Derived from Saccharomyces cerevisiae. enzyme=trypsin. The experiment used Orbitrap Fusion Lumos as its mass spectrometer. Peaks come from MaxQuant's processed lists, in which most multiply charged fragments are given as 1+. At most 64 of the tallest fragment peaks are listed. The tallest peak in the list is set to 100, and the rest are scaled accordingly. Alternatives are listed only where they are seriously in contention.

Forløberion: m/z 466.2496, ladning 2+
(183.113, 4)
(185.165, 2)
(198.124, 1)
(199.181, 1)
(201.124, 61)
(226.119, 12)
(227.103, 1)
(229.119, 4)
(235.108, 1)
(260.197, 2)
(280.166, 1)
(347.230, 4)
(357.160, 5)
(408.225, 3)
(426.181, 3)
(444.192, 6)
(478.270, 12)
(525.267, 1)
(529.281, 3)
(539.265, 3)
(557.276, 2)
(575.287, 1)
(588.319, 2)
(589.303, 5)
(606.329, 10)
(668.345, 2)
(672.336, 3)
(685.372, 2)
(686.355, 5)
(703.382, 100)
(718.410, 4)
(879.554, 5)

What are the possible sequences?
1) DLPQMSLK | 0.99

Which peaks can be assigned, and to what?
[(198.12, "int(PQ-CO)"), (201.12, "a2"), (226.12, "int(PQ)"), (229.12, "b2"), (260.20, "y2"), (347.23, "y3"), (357.16, "int(PQM)"), (444.19, "int(PQMS)"), (478.27, "y4"), (557.28, "int(PQMSL)"), (588.32, "y5-H2O"), (589.30, "y5-NH3"), (606.33, "y5"), (685.37, "y6-H2O"), (686.36, "y6-NH3"), (703.38, "y6")]

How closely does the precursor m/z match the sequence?
A theoretical m/z of 466.2495 puts the error at +0.2 ppm.

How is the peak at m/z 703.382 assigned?
The annotation at m/z 703.382 is y6, which stands for the last 6 residues (PQMSLK), charge 1+.